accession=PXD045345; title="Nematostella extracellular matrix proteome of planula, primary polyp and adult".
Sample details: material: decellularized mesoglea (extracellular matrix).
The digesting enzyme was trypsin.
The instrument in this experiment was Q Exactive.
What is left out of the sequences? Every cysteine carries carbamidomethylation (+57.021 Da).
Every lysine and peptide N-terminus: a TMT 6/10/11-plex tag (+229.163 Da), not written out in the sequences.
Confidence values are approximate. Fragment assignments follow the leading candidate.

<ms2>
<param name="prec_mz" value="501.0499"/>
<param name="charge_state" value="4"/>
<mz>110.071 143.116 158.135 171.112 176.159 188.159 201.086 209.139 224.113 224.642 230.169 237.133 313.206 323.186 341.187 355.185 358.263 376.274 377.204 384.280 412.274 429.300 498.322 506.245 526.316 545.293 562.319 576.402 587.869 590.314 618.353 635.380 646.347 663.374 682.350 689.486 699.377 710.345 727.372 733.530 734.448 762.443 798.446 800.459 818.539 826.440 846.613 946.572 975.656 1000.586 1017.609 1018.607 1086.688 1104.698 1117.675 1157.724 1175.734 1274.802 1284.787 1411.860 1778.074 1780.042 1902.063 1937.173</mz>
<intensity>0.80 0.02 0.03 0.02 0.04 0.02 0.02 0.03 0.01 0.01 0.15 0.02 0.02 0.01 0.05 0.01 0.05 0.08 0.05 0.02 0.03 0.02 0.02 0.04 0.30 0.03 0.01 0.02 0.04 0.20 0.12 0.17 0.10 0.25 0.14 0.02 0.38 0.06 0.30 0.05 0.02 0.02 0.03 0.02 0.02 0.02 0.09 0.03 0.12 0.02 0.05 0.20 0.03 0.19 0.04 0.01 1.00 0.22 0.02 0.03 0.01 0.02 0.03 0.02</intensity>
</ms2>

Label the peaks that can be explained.
y1 = 376.27; y2 = 733.53; y3 = 846.61; y4 = 975.66; y5 = 1104.70; y6 = 1175.73; y7 = 1274.80; y8 = 1411.86; b1 = 377.20; b3 = 590.31; b4 = 727.37; b5 = 826.44; y1-H2O = 358.26; y5-H2O = 1086.69; y6-H2O = 1157.72; b2-CH4SO = 412.27; b3-CH4SO = 526.32; b4-CH4SO = 663.37; b4-NH3 = 710.35; b4-H2O++ = 355.19; b5-CH4SO = 762.44; a3 = 562.32; a4 = 699.38; a5 = 798.45; internal VA-CO = 143.12; internal VA = 171.11; internal AE = 201.09; internal HV-CO = 209.14; internal HV = 237.13; imm H = 110.07; intact tag = 230.17

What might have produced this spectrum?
{"M(ox)VNHVAEELKK": 0.99}